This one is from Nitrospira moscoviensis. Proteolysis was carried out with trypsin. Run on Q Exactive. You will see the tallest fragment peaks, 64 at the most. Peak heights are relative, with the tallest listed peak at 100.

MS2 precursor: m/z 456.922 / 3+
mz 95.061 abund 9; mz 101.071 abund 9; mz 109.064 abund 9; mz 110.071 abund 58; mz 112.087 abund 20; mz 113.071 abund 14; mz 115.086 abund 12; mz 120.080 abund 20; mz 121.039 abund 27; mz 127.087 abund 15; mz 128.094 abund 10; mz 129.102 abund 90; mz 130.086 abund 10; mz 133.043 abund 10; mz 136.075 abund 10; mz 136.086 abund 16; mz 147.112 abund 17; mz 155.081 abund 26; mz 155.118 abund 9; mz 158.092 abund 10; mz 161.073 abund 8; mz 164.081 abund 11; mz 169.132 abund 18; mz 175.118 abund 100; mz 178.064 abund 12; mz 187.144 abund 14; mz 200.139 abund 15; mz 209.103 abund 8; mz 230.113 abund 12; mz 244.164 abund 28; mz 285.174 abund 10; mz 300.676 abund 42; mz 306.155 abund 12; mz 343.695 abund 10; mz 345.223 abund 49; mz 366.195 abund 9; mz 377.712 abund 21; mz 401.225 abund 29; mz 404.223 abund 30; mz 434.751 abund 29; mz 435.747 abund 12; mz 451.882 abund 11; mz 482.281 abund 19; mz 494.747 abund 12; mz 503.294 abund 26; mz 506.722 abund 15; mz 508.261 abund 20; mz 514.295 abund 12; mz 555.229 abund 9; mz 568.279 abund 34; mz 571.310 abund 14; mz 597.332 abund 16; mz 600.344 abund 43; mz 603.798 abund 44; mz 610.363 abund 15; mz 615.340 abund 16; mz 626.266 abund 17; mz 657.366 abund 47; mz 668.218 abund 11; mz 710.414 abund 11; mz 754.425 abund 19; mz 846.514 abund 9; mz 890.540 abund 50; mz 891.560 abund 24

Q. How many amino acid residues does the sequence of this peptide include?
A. The peptide is 14 residues long.

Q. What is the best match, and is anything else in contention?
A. KAIGSGTPGPVTQR
Assignment confidence: 0.99

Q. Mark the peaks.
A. imm. Q = 101.071 | imm. R-NH3 = 112.087 | y1-NH3 = 158.092 | y1 = 175.118 | b2 = 200.139 | y5++ = 300.676 | y7++ = 377.712 | y3 = 404.223 | y4 = 503.294 | b6 = 514.295 | b7-H2O = 597.332 | y5 = 600.344 | b7 = 615.340 | y6 = 657.366 | y7 = 754.425